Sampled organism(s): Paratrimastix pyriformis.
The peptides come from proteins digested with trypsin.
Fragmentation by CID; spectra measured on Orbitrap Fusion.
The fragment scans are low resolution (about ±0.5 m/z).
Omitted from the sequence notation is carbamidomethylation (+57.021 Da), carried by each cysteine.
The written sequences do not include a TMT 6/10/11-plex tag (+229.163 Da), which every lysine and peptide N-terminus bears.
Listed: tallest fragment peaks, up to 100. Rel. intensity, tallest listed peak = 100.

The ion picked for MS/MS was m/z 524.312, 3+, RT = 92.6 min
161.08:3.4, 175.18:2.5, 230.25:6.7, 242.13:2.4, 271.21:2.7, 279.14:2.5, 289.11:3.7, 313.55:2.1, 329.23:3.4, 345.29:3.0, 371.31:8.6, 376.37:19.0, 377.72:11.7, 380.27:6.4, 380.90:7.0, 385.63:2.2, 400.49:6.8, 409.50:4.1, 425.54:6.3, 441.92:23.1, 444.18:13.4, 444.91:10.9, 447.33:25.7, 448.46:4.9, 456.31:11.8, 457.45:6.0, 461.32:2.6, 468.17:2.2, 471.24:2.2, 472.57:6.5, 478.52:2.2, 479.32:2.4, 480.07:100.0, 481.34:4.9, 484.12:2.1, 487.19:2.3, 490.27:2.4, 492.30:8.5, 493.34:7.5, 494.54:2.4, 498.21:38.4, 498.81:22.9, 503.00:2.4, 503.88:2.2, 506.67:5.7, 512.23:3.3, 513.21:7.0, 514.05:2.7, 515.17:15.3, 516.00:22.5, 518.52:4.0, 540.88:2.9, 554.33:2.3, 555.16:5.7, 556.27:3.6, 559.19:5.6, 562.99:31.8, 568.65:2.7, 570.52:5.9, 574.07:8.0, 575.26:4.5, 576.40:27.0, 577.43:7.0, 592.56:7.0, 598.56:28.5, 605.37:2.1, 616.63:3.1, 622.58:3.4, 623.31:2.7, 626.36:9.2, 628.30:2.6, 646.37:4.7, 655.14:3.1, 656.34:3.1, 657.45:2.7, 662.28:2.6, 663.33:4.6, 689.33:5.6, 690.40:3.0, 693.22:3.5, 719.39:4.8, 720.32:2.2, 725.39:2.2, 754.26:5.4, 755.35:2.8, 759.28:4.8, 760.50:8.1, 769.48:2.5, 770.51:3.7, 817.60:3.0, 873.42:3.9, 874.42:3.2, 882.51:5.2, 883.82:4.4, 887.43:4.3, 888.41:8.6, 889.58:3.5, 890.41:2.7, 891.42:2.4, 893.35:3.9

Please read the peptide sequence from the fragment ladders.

A precursor at m/z 524.312 with charge 3+ means a neutral mass of 1569.914 Da.

Start at 19.018 (water plus a proton) and follow the y series from the C-terminus:
y1 376.37: +357.35 = K(+229.16)
y2 447.33: +70.96 = A
y3 576.40: +129.07 = E
Gap between the last y ion and the whole peptide (MH+): 994.52 = unidentified residues

b series, read from the N-terminus, beginning at a proton (1.007):
b? 513.21: +512.20 = a mass that would fit P + W, after taking off the terminal +229.16
b? 626.36: +113.15 = L/I
b? 882.51: +256.15 = a gap consistent with Q + Q

Between the cleavages of b 882.51 and y 576.40, by the precursor mass: 113.02 = L/I

Combined: [512.20 Da]L[256.15 Da]LEAK. These steps give only the mass of each gap. L stands for leucine or isoleucine, which have the same mass.

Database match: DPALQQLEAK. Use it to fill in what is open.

512.20: (tmt)-DPA, 512.280 by calculation
256.15: QQ, 256.117 by calculation
The whole peptide comes to 1569.913 Da, against 1569.914 measured.

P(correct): 0.99
Annotated peaks:
mz,ion
376.37,y1
377.72,b5++
441.92,b6++
447.33,y2
448.46,y2 isotope
498.21,b7++
513.21,b3
514.05,b3 isotope
562.99,b8++
576.40,y3
577.43,y3 isotope
598.56,b9++
626.36,b4
882.51,b6